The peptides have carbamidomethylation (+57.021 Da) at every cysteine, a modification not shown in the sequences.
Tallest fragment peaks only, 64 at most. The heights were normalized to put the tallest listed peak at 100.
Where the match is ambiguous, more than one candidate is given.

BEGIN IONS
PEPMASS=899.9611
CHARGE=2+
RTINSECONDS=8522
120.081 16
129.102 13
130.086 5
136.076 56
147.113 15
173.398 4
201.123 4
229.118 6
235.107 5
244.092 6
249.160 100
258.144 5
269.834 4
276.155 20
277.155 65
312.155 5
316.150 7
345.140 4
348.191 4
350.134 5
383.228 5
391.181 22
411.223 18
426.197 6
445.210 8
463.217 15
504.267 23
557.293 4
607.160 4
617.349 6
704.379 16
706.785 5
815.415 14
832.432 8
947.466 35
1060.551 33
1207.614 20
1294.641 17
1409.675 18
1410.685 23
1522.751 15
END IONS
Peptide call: LYLDSFIDQSIIDEK
Assignment confidence: 99%
Alternatives: -
Intensity explained: 90% | Cleavages seen: 13 of 14
Marked peaks: a2 249.16 | b2 277.16 | immonium Y 136.08 | y8 947.47 | y9 1060.55 | y4 504.27 | y12 isotope 1410.69 | y3 391.18 | y10 1207.61 | y2 276.16 | y12 1409.68 | y11 1294.64 | y6 704.38 | immonium F 120.08 | internal LDSF 463.22 | y1 147.11 | y13 1522.75 | y7-NH3 815.42 | y1-H2O 129.10 | y7 832.43 | internal LDS 316.15 | y5 617.35 | internal DQ 244.09 | internal LD 229.12 | internal SF 235.11 | internal DSF 350.13 | y1-NH3 130.09 | y2-H2O 258.14 | internal SFI 348.19 | internal SI 201.12

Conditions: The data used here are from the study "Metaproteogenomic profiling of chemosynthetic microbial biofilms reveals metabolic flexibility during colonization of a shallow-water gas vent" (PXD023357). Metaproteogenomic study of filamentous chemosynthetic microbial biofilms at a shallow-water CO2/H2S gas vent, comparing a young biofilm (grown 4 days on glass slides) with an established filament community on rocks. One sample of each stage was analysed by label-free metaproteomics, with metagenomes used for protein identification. Sample conditions: organism: microbial mat metagenome (Epsilon- and Gammaproteobacteria); material: filamentous microbial biofilm; setting: shallow-water marine gas vent, about 3 m depth; extract: total protein, Laemmli buffer and urea, in-gel trypsin digest; method: label-free nanoLC-MS/MS, C18, Q Exactive HF, data-dependent acquisition. Digested with trypsin.